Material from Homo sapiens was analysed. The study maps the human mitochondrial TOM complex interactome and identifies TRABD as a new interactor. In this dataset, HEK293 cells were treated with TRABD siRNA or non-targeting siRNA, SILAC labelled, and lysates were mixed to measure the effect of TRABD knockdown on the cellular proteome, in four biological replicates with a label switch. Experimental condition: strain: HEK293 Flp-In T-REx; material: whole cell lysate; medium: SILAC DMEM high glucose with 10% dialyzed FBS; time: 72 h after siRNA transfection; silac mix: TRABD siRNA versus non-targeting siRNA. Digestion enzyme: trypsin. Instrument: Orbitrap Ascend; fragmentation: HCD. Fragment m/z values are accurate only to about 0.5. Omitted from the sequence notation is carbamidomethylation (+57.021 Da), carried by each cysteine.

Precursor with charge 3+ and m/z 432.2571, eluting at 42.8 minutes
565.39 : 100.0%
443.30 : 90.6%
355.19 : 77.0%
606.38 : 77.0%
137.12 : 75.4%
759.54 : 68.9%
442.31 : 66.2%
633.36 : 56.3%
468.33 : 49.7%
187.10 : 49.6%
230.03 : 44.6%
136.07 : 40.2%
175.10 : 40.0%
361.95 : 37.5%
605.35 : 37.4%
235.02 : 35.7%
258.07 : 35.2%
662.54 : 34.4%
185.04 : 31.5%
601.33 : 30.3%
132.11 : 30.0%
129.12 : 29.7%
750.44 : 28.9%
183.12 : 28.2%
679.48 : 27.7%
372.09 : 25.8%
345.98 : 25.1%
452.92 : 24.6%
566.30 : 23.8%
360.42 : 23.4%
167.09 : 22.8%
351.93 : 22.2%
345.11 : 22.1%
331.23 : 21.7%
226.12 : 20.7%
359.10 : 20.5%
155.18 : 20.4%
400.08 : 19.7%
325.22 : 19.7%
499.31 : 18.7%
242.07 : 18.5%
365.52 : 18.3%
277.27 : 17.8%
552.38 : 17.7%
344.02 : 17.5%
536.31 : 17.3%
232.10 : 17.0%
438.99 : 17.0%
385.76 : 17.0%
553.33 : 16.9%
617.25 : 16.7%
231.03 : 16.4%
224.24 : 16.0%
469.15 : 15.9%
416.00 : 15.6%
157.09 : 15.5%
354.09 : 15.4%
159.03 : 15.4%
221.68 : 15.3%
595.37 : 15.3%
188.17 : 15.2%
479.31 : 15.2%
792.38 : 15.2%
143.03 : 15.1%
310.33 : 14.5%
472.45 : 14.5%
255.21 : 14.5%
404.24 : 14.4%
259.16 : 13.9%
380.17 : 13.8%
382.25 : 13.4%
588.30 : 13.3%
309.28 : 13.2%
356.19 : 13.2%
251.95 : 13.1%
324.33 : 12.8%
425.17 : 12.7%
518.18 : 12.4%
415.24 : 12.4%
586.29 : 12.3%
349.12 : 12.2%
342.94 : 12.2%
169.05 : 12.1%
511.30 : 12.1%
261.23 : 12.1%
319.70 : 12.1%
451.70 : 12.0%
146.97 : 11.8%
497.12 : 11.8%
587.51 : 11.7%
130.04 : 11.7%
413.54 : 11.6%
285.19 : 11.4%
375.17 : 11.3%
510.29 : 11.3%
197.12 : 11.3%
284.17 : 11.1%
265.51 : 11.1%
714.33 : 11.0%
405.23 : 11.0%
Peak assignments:
| m/z | ion |
|---|---|
| 185.04 | y1 |
| 242.07 | y2 |
| 355.19 | y3 |
| 468.33 | y4 |
| 565.39 | y5 |
| 662.54 | y6 |
| 759.54 | y7 |
| 230.03 | b3 |
| 400.08 | b5 |
| 536.31 | b6 |
| 633.36 | b7 |
| 356.19 | y3 iso1 |
| 469.15 | y4 iso1 |
| 566.30 | y5 iso1 |
Rank 1: GGDGIK(+8)PPPIIGR(+10)
Probability correct: 99%
Next best: none
Chemical formula: C45[13C]12H97N11[15N]6O16; Monoisotopic mass: 1293.7524 Da; Precursor error: -2.2 ppm; Explained intensity: 24%; Backbone bonds with an ion: 9 of 12; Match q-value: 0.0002; Measured neutral mass: 1293.749 Da